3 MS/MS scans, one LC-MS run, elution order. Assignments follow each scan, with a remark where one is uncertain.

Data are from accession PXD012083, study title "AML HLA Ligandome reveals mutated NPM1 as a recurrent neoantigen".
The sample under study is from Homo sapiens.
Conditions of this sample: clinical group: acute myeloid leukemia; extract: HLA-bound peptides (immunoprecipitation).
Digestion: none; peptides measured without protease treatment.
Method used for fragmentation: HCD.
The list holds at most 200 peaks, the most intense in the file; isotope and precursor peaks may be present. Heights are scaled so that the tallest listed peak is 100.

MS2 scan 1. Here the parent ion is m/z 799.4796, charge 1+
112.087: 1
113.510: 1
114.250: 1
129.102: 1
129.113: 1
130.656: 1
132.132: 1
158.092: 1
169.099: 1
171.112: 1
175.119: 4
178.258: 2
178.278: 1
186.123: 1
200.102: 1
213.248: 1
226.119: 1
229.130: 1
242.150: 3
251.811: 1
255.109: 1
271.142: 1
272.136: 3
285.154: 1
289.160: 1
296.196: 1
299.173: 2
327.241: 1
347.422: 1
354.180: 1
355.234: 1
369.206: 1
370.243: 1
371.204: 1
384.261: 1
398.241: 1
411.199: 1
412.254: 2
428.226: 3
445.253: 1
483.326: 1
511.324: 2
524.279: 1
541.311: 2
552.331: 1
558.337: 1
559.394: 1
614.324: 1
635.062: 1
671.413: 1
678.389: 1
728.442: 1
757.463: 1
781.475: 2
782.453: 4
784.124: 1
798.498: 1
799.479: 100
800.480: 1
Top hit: AGIIGVNR, 98%
Elemental formula: C34H62N12O10 | Taxon: Homo sapiens | Measured neutral mass: 798.472 Da
Peak assignments:
immonium R-NH3	112.087
immonium R	129.113
internal GI	171.112
y1	175.119
b3	242.150
internal GVN	271.142
y2	289.160
a4	327.241
b4	355.234
a5	384.261
b5	412.254
y4-NH3	428.226
y4	445.253
a6	483.326
b6	511.324
y5-NH3	541.311
y5	558.337
y7	728.442
precursor-H2O	781.475
precursor-NH3	782.453
precursor	799.479
precursor 13C	800.480

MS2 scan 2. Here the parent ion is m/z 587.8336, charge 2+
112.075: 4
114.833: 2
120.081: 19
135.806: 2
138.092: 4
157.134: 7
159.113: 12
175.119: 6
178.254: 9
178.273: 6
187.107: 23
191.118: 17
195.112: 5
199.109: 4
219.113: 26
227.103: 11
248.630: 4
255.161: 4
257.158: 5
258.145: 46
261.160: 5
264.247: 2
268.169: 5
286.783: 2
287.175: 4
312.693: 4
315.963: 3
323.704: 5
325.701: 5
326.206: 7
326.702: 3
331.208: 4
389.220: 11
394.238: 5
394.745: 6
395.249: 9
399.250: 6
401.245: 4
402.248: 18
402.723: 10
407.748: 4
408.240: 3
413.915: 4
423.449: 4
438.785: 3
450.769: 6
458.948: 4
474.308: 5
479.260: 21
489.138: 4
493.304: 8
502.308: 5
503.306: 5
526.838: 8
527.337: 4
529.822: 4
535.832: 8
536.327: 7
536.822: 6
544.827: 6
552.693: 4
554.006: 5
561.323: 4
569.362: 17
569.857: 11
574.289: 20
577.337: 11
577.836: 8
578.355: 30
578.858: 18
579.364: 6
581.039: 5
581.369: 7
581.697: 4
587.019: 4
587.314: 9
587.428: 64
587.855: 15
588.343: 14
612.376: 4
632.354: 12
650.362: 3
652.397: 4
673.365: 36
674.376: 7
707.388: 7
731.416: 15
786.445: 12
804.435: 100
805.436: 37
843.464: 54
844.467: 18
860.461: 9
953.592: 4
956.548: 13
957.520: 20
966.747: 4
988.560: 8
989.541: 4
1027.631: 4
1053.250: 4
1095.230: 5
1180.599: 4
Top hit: FAIGIVGDAGVR, 99%
Elemental formula: C53H87N15O15 | Taxon: Homo sapiens | Measured neutral mass: 1173.653 Da
Peak assignments:
immonium F	120.081
y1	175.119
a2	191.118
b2	219.113
y2-NH3	257.158
y3	331.208
b4	389.220
y4	402.248
a5	474.308
b5	502.308
y6	574.289
y7	673.365
y8	786.445
y9	843.464
y9 13C	844.467
y10	956.548

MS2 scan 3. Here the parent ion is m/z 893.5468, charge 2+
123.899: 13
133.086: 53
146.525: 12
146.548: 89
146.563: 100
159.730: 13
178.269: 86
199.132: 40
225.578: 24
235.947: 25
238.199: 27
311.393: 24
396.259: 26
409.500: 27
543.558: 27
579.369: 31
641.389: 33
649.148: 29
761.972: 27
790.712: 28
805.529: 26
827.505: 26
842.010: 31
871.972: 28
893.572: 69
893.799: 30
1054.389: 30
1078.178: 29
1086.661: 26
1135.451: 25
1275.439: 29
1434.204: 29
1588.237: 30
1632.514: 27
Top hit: unknown
Measured neutral mass: 1785.079 Da